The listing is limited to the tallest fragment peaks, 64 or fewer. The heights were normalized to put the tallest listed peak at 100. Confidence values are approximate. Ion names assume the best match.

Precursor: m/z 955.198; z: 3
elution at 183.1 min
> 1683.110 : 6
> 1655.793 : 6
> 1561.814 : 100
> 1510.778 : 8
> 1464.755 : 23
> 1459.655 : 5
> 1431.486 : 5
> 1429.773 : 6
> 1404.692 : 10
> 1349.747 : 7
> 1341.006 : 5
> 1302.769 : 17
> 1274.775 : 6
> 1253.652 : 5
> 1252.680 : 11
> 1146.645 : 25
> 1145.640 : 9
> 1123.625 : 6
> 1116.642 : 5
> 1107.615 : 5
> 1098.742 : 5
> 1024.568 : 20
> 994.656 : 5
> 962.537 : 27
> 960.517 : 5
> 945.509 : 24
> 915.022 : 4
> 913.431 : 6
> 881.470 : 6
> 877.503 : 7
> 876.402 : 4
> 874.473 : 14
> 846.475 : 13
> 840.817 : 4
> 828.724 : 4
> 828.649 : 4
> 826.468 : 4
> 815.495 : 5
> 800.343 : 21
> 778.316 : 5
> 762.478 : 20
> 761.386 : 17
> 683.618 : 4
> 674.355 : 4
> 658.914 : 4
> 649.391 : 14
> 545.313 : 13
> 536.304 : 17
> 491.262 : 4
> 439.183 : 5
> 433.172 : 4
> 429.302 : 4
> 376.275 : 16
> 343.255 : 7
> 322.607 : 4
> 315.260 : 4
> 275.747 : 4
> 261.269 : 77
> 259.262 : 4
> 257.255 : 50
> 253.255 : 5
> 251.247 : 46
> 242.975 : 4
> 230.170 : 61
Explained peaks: 376.28 y_1; 536.30 y_2; 649.39 y_3; 762.48 y_4; 877.50 y_5; 1024.57 y_6; 1252.68 y_8; 1464.76 y_10; 1561.81 y_11; 343.26 b_1; 545.31 b_3; 674.36 b_4; 761.39 b_5; 874.47 b_6; 945.51 b_7; 1302.77 b_8; 315.26 a_1; 846.48 a_6; 1274.78 a_8; 439.18 internal-PPDE; 230.17 intact tag
Matches: {"(tmt)-LSDESLAK(tmt)PPDEVFDIIC(cam)K(tmt)": "confident"}
Mods: a TMT 6/10/11-plex tag on the N-terminus, a TMT 6/10/11-plex tag on K8, carbamidomethylation on C18 and a TMT 6/10/11-plex tag on K19
Formula: C120[13C]12H214N25[15N]3O39S
Calculated mass: 2862.5657 Da
Intensity explained: 49%
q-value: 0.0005
Protein: non-specific serine/threonine protein kinase (MGAL_10B033857, A0A8B6EM96)
Protein positions: 23-41
Species: Mytilus galloprovincialis
Measured neutral mass: 2862.572 Da
Residues the ladder does not order: S2-D3, P10-D11, E12-V13

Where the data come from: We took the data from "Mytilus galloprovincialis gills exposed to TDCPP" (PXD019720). Species sampled: Mytilus galloprovincialis. Sample details: run type: fraction series; material: gills; mixed conditions: control, solvent control (acetone) and TDCPP 10 µg/L at 7 and 28 days; extract: high pH reversed-phase peptide fraction; fraction: fraction 5. The peptides result from digestion with trypsin. The peptides were measured on LTQ Orbitrap Elite.